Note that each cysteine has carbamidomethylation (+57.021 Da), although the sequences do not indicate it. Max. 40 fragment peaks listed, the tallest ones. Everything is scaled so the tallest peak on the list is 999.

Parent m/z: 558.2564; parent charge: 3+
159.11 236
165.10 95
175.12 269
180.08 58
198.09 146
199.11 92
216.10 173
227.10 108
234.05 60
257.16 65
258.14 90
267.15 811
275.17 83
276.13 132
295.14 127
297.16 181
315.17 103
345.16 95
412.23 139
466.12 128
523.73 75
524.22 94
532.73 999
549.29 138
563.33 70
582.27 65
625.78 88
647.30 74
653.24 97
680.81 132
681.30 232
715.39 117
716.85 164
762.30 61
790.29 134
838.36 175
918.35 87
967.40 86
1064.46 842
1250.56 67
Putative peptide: FFQSVPECEHHQK
Match probability: 0.99
Precursor error: +0.6 ppm
Share of listed intensity explained: 78%
Neutral mass: 1671.747 Da
Peptide ends: one end was not made by the enzyme
Labelled peaks: int. QS-H2O (198.09); int. PE-CO (199.11); int. QS (216.10); int. PE (227.10); y2-H2O (257.16); y2-NH3 (258.14); a2 (267.15); y2 (275.17); int. FQ (276.13); b2 (295.14); int. QSV-H2O (297.16); int. QSV (315.17); y3 (412.23); y8-H2O++ (523.73); y8-NH3++ (524.22); y8++ (532.73); y4 (549.29); y9++ (582.27); y10++ (625.78); int. PECEH (653.24); y11-H2O++ (680.81); y11-NH3++ (681.30); int. PECEHH (790.29); y6 (838.36); y7 (967.40); y8 (1064.46); y10 (1250.56)

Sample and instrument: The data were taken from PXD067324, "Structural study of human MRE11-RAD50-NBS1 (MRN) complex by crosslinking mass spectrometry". Sampled organism(s): Homo sapiens. The sample: material: purified recombinant MRN complex with ATM and DNA; strain: Expi293F (expression host); treatment: BS3 crosslinking with 80 bp dsDNA, ATP and ATM; extract: in-gel trypsin digest. Protease for the digest: trypsin. These spectra were measured on Orbitrap Exploris 480. Note that fragments of known charge are reported as if singly charged.